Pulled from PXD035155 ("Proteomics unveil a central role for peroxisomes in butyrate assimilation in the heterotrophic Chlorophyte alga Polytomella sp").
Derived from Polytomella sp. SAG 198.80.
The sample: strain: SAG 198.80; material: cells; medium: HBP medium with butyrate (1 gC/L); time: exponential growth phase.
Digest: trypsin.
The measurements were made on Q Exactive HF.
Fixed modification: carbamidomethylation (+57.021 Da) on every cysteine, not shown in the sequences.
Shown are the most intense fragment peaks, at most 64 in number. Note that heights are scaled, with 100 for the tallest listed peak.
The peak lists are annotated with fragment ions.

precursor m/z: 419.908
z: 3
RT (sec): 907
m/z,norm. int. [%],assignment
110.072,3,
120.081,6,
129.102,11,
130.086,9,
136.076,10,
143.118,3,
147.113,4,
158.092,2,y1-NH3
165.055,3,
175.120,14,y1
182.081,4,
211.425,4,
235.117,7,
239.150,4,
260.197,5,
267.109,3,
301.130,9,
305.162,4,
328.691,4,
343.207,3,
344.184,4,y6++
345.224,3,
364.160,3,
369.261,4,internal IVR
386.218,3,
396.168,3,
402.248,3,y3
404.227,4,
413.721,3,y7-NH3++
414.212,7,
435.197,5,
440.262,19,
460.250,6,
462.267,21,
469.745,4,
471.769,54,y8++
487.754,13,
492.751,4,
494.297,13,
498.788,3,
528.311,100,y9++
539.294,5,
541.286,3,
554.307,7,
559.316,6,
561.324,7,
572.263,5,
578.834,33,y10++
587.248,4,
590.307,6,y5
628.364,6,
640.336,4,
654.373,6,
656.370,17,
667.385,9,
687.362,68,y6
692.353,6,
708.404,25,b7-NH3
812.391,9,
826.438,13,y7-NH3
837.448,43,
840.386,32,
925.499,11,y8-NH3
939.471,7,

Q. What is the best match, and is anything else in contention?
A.
- TTIVRPGMLNR | firm, 99%